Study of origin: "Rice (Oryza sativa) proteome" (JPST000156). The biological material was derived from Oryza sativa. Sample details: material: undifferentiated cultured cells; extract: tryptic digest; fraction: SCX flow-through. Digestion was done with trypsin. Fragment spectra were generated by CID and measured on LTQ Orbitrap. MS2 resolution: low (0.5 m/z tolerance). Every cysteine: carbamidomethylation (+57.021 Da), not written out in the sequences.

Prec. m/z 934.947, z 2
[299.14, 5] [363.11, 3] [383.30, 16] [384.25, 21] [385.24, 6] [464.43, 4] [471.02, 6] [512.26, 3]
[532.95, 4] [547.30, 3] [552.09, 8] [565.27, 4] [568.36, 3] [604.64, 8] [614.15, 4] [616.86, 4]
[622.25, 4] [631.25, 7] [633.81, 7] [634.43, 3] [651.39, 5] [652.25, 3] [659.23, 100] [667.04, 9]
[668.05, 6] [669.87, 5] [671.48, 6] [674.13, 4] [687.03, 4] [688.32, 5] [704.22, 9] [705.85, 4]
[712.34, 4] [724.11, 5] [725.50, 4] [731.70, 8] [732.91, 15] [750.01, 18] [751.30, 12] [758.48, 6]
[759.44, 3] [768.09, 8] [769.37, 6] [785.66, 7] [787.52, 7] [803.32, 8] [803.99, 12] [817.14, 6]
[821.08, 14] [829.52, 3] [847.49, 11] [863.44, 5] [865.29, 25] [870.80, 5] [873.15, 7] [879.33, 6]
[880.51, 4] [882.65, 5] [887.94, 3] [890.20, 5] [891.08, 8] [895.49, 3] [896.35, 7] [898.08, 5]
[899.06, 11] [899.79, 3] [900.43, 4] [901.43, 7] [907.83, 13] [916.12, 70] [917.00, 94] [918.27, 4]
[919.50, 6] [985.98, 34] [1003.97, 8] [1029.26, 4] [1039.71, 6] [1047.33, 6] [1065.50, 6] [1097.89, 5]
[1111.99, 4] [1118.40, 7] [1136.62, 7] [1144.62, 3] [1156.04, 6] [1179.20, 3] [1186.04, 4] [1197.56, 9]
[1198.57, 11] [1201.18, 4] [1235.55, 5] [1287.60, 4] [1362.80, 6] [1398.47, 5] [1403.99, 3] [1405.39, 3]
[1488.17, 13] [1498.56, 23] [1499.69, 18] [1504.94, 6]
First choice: (ac)-AEEVYVASIDQGTTSTR
Chance of being right: 0.90
Modified residues: acetylation on the N-terminus
Monoisotopic mass: 1867.8800 Da
Matched intensity: 10%
Precursor neutral mass: 1867.879 Da
Ions assigned: 865.29 (y8+), 750.01 (y7+), 732.91 (b6+), 803.99 (b7+), 891.08 (b8+), 873.15 (b8-H2O+), 471.02 (b4+), 1398.47 (y13+), 1405.39 (b13+)